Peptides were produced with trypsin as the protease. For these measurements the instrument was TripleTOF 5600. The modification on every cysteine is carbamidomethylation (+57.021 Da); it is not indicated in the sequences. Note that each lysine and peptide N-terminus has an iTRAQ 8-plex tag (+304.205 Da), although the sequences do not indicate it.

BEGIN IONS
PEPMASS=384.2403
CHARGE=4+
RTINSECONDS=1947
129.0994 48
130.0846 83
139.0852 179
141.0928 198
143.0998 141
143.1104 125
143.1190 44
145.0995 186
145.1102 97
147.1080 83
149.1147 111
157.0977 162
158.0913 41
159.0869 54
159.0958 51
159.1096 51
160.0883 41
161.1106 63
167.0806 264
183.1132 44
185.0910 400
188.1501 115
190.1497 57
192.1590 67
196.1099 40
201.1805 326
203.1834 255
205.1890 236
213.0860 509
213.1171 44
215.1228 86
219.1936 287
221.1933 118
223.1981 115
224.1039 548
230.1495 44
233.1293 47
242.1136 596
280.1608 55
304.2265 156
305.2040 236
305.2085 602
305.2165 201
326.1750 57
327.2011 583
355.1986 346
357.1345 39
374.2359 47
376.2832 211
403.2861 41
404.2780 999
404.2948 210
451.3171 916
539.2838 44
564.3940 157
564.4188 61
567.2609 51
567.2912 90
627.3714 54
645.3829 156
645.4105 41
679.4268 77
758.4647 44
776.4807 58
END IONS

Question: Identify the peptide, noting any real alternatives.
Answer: VPSGLPDLK
Match probability: 0.99

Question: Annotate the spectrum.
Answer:
242.1136 → PSG internal
305.2085 → intact tag
376.2832 → a1+
404.2780 → b1+
451.3171 → y1+
564.3940 → y2+
627.3714 → b4-H2O+
645.3829 → b4+
679.4268 → y3+
758.4647 → b5+
776.4807 → y4+

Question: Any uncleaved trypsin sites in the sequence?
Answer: It has none.

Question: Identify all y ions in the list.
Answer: y1, y2, y3 and y4.

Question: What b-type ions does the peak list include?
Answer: b1, b4 and b5.

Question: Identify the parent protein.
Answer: Biglycan (ATP2B3, A0ABI7VSF1), residues 385 to 393.